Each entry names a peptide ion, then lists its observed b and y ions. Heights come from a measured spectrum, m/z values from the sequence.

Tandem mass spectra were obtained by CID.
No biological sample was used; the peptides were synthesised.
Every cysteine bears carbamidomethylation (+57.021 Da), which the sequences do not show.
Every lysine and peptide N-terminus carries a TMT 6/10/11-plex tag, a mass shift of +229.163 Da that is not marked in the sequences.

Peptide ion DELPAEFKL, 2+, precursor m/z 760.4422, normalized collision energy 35
345.197	375 <b1>
474.240	981 <b2>
489.360	143 <y2>
523.826	18 <y7²⁺>
587.324	999 <b3>
588.347	678 <y8²⁺>
636.428	339 <y3>
684.377	71 <b4>
694.895	660 <b8²⁺>
765.471	36 <y4>
836.508	54 <y5>
884.456	196 <b6>
933.561	892 <y6>
1031.525	54 <b7>
1046.645	178 <y7>
1175.687	54 <y8>

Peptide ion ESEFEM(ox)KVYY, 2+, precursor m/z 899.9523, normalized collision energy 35
345.145	20 <y2>
359.213	130 <b1>
446.245	60 <b2>
575.287	220 <b3>
678.349	410 <b7²⁺>
720.850	20 <y9²⁺>
722.356	110 <b4>
727.884	949 <b8²⁺>
801.471	110 <y4>
809.415	999 <b9²⁺>
851.398	360 <b5>
948.506	130 <y5>
998.434	40 <b6>
1077.549	60 <y6>
1224.617	150 <y7>
1353.660	30 <y8>
1355.692	10 <b7>
1440.692	110 <y9>

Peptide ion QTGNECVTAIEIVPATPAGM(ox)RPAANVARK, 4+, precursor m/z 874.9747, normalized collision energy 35
358.229	34 <b1>
376.276	56 <y1>
459.276	22 <b2>
516.298	22 <b3>
528.330	22 <y8²⁺>
532.377	11 <y2>
586.000	22 <y15³⁺>
603.414	22 <y3>
618.351	157 <y16³⁺>
630.341	90 <b4>
651.374	67 <y17³⁺>
689.068	45 <y18³⁺>
702.482	11 <y4>
708.409	22 <y11²⁺>
732.082	90 <y19³⁺>
743.927	34 <y12²⁺>
759.383	146 <b5>
769.777	112 <y20³⁺>
792.454	157 <y13²⁺>
793.456	67 <y21³⁺>
816.525	34 <y5>
827.139	67 <y22³⁺>
842.978	415 <y14²⁺>
860.162	90 <y23³⁺>
887.562	22 <y6>
913.505	34 <y24³⁺>
919.414	101 <b6>
927.022	999 <y16²⁺>
956.519	22 <y25³⁺>
958.600	22 <y7>
976.557	438 <y17²⁺>
1013.541	22 <y27³⁺>
1018.482	157 <b7>
1033.099	303 <y18²⁺>
1047.223	22 <y28³⁺>
1055.652	22 <y8>
1097.620	438 <y19²⁺>
1119.530	90 <b8>
1154.162	191 <y20²⁺>
1189.681	90 <y21²⁺>
1190.567	180 <b9>
1211.753	22 <y9>
1240.204	34 <y22²⁺>
1289.739	11 <y23²⁺>
1303.651	56 <b10>
1432.694	56 <b11>
1447.739	11 <b26²⁺>
1545.778	22 <b12>
1644.846	45 <b13>

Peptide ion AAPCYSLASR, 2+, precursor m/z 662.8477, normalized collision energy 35
262.151	10 <y2>
301.207	470 <b1>
333.188	30 <y3>
372.244	559 <b2>
446.272	30 <y4>
469.297	20 <b3>
477.229	30 <y8²⁺>
512.748	20 <y9²⁺>
533.304	50 <y5>
629.328	150 <b4>
696.367	60 <y6>
792.391	80 <b5>
856.398	30 <y7>
879.423	160 <b6>
953.451	999 <y8>
992.507	150 <b7>
1024.488	400 <y9>
1063.544	180 <b8>
1150.576	150 <b9>

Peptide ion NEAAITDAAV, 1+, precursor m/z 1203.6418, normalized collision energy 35
344.213	10 <b1>
473.256	110 <b2>
544.293	140 <b3>
615.330	260 <b4>
728.414	350 <b5>
829.462	140 <b6>
944.489	849 <b7>
1015.526	529 <b8>
1086.563	999 <b9>

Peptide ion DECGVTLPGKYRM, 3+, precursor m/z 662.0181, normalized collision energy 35
306.159	20 <y2>
345.197	260 <b1>
413.744	20 <y4²⁺>
442.255	10 <y5²⁺>
469.223	40 <y3>
474.240	220 <b2>
490.781	450 <y6²⁺>
547.323	210 <y7²⁺>
597.847	180 <y8²⁺>
634.270	210 <b3>
647.381	539 <y9²⁺>
675.892	100 <y10²⁺>
691.292	529 <b4>
755.907	300 <y11²⁺>
758.416	150 <b10²⁺>
790.360	400 <b5>
820.429	340 <y12²⁺>
826.481	90 <y4>
839.947	120 <b11²⁺>
883.502	110 <y5>
891.408	559 <b6>
917.998	20 <b12²⁺>
980.555	999 <y6>
1004.492	230 <b7>
1093.639	90 <y7>
1194.687	100 <y8>
1350.776	10 <y10>

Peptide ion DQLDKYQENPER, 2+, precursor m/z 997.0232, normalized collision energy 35
345.197	90 <b1>
401.214	60 <y3>
473.256	70 <b2>
515.257	210 <y4>
586.340	50 <b3>
611.348	10 <b6²⁺>
644.300	40 <y5>
646.843	659 <y8²⁺>
675.377	40 <b7²⁺>
701.367	719 <b4>
704.357	50 <y9²⁺>
739.898	40 <b8²⁺>
760.899	40 <y10²⁺>
772.358	60 <y6>
796.920	200 <b9²⁺>
824.928	999 <y11²⁺>
845.446	20 <b10²⁺>
909.967	230 <b11²⁺>
935.422	100 <y7>
1058.625	70 <b5>
1221.688	50 <b6>
1292.680	709 <y8>
1349.747	70 <b7>
1407.707	60 <y9>
1478.789	180 <b8>
1520.791	30 <y10>
1592.832	100 <b9>
1648.849	60 <y11>
1818.927	110 <b11>

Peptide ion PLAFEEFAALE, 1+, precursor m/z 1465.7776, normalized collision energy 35
440.307	30 <b2>
511.344	70 <b3>
658.413	80 <b4>
787.455	180 <b5>
916.498	330 <b6>
1063.566	440 <b7>
1134.603	659 <b8>
1205.640	999 <b9>
1318.724	509 <b10>

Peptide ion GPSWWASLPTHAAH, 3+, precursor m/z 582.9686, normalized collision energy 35
227.114	10 <y2>
268.632	10 <y5²⁺>
298.151	20 <y3>
317.159	160 <y6²⁺>
373.701	40 <y7²⁺>
417.217	150 <y8²⁺>
435.210	50 <y4>
452.735	40 <y9²⁺>
471.276	40 <b3>
536.258	70 <y5>
545.775	20 <y10²⁺>
633.310	999 <y6>
638.815	20 <y11²⁺>
657.356	270 <b4>
682.331	20 <y12²⁺>
725.377	140 <b11²⁺>
746.394	250 <y7>
760.896	30 <b12²⁺>
796.415	779 <b13²⁺>
833.426	180 <y8>
843.435	80 <b5>
904.464	130 <y9>
914.472	70 <b6>
1001.504	50 <b7>
1114.588	40 <b8>

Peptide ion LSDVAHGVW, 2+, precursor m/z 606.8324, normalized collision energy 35
205.097	20 <y1>
426.742	200 <b6²⁺>
455.253	999 <b7²⁺>
498.246	60 <y4>
504.787	809 <b8²⁺>
545.313	110 <b3>
569.283	30 <y5>
644.382	40 <b4>
668.352	40 <y6>
715.419	200 <b5>
852.478	70 <b6>
909.499	20 <b7>